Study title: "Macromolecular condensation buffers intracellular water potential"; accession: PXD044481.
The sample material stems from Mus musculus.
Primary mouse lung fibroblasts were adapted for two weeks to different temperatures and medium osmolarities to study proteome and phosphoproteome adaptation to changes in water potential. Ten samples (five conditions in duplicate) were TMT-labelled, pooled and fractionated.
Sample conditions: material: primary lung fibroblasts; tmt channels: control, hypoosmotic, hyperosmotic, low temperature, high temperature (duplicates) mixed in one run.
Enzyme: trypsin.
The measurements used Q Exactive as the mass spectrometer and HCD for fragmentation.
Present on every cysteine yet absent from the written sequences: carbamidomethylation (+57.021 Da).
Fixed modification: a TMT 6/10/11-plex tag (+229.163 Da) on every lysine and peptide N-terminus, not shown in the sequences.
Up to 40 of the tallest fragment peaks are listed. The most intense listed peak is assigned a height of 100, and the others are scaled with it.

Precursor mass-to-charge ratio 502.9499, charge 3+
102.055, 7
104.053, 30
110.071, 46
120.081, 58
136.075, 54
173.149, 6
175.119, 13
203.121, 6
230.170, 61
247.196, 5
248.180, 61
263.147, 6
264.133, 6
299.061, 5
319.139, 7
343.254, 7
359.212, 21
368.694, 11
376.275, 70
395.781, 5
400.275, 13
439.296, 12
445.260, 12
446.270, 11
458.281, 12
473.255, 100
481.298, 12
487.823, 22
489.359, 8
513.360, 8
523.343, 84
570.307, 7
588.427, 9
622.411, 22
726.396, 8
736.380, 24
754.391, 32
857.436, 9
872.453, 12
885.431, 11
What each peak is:
mz,ion
376.275,y1
523.343,y2
622.411,y3
359.212,b1
473.255,b2
570.307,b3
754.391,b5
885.431,b6
736.380,b5-H2O
445.260,a2
726.396,a5
857.436,a6
102.055,imm E
104.053,imm M
120.081,imm F
230.170,intact tag
What it could be:
1. ENPPSMVFK [high, 99%]
Monoisotopic mass: 1505.8318 Da
Precursor mass error: -2.6 ppm
Protein: Transgelin (Tagln, P37804)
Protein positions: 81-89
Taxon: Mus musculus
Cleavage: one end was not made by the enzyme